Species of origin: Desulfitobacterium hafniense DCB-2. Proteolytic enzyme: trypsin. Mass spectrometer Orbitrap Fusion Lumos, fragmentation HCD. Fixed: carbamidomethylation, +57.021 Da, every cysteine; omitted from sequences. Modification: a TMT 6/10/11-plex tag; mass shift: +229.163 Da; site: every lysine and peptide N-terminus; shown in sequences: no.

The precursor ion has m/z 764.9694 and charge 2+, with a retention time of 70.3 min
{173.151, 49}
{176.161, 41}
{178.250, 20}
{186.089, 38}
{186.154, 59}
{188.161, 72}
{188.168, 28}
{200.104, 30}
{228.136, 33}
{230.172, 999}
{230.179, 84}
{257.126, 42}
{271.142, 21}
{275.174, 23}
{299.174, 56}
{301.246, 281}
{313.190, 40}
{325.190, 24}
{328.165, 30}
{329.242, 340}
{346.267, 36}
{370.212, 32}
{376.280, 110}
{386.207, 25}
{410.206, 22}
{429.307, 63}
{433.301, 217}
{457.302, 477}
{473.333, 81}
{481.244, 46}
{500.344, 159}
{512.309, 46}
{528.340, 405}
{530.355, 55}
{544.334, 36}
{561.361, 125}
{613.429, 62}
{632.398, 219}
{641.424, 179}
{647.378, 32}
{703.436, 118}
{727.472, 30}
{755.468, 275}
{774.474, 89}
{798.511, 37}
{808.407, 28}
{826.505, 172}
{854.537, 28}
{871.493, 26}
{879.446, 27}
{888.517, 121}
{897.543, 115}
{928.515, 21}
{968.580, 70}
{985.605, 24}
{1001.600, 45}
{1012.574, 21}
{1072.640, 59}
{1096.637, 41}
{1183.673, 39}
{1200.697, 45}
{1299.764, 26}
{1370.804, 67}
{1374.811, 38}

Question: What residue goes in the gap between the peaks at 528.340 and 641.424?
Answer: The difference is 113.084, which corresponds to leucine or isoleucine (L/I), residue mass 113.084.

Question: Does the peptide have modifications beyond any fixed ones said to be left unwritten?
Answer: No modification to report.

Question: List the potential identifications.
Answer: VQAINAAAQGK, probability 99%

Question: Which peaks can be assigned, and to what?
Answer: 186.09: internal NA, 200.10: internal QA, 228.14: internal IN, 230.17: cleaved tag, 257.13: internal NAA, 271.14: internal AAQ, 299.17: internal AIN, 301.25: a1+, 313.19: internal QAI, 328.17: internal NAAA, 329.24: b1+, 370.21: internal AINA, 376.28: y1+, 429.31: a2+, 433.30: y2+, 457.30: b2+, 500.34: a3+, 528.34: b3+, 544.33: y3-NH3+, 561.36: y3+, 613.43: a4+, 632.40: y4+, 641.42: b4+, 703.44: y5+, 727.47: a5+, 755.47: b5+, 774.47: y6+, 798.51: a6+, 826.51: b6+, 871.49: y7-NH3+, 888.52: y7+, 897.54: b7+, 968.58: b8+, 1001.60: y8+, 1072.64: y9+, 1096.64: b9+, 1183.67: y10-NH3+, 1200.70: y10+

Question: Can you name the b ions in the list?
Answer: b1, b2, b3, b4, b5, b6, b7, b8 and b9.

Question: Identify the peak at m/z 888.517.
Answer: Ion: y7+. m/z: 888.517. Corresponds to the last 7 residues (NAAAQGK), charge 1+.